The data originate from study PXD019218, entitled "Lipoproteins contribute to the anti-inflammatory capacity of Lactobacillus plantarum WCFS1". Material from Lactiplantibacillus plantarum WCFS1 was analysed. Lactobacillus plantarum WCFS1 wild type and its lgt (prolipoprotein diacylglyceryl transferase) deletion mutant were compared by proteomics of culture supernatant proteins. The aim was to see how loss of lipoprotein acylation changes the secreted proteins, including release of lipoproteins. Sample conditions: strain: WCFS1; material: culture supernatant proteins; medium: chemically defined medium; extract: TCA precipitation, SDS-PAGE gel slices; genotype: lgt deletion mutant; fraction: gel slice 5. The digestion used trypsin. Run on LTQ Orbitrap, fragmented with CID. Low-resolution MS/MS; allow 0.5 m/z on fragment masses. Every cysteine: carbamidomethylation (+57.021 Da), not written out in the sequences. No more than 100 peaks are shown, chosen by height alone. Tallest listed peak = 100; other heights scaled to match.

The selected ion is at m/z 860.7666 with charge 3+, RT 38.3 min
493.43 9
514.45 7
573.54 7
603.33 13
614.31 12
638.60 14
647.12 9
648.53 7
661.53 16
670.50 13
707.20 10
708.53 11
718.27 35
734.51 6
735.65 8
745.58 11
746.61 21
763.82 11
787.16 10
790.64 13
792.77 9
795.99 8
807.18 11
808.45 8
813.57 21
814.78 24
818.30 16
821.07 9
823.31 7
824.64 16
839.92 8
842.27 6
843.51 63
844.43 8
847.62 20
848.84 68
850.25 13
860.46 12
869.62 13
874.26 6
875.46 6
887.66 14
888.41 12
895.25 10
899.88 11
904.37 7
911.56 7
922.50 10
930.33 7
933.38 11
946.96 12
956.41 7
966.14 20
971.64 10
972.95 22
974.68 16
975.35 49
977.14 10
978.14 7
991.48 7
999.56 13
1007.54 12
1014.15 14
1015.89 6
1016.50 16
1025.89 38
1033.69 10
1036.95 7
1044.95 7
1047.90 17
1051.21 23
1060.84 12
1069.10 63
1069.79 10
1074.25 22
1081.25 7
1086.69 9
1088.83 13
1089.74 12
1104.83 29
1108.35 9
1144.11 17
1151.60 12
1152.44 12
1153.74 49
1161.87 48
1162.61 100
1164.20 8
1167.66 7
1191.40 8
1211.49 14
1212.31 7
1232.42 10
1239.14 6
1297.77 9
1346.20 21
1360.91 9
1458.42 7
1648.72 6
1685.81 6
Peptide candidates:
1. TGVS(fo)ASTWNTIITRESNWNSTVK	0.85
PTMs: formylation on S4; Monoisotopic mass: 2579.2616 Da; Intensity explained: 24%; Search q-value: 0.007; Protein: Extracellular transglycosylase (lp_0302, F9UTQ7); Protein positions: 204-226; Observed mass: 2579.278 Da
Annotation: 1069.10 y18++ | 975.35 y16++ | 1161.87 y20++ | 1025.89 y17++ | 718.27 y12++ | 1104.83 y19++ | 1074.25 b19++ | 818.30 b8 | 661.53 y11++ | 1211.49 y21++ | 614.31 b7-H2O | 823.31 b15++ | 904.37 a9 | 1648.72 y14 | 734.51 y6